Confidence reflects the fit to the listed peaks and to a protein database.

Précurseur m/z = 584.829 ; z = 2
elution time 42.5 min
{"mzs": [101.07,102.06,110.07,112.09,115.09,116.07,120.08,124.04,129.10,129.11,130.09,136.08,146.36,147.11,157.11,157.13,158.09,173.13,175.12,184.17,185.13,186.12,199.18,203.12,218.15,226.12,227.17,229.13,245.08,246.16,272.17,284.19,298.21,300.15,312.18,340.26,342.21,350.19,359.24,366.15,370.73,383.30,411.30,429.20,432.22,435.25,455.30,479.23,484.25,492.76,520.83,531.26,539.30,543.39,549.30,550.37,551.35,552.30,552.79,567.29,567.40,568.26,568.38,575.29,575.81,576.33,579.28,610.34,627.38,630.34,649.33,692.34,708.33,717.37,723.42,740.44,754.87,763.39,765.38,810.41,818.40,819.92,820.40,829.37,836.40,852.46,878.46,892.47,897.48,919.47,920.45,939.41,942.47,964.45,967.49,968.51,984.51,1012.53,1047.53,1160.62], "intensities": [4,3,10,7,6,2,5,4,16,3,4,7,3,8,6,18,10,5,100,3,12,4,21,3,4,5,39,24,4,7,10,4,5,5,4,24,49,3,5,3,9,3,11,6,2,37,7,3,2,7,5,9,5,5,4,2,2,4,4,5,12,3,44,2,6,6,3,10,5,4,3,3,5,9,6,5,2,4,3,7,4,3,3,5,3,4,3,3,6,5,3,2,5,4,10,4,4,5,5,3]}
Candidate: ALDELAQRPR, 0.90
PTMs: none | Molecular formula: C49H85N17O16 | Theoretical neutral mass: 1167.6360 Da | Bond coverage: 7 of 9 | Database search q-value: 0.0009 | Order not fixed by the main ion series: A6-R8
Identified fragments:
ion	m/z
immonium Q	101.07
immonium E	102.06
immonium R-NH3	112.09
immonium R	129.11
y1-H2O	157.11
a2	157.13
y1-NH3	158.09
y1	175.12
b2	185.13
y2	272.17
b3	300.15
y6 2+	370.73
b4	429.20
y7 2+	435.25
y8-NH3 2+	484.25
y8 2+	492.76
y4-NH3	539.30
y9 2+	549.30
precursor-H2O 2+	575.81
y5-NH3	610.34
y5	627.38
y6-NH3	723.42
y7-NH3	852.46
b8	897.48
y8-NH3	967.49
y8	984.51

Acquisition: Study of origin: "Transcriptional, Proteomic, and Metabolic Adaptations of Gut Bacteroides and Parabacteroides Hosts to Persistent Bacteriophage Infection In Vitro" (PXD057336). Enzymatic digestion was performed using trypsin. For these measurements the instrument was Orbitrap Exploris 480 and fragmentation was done by HCD.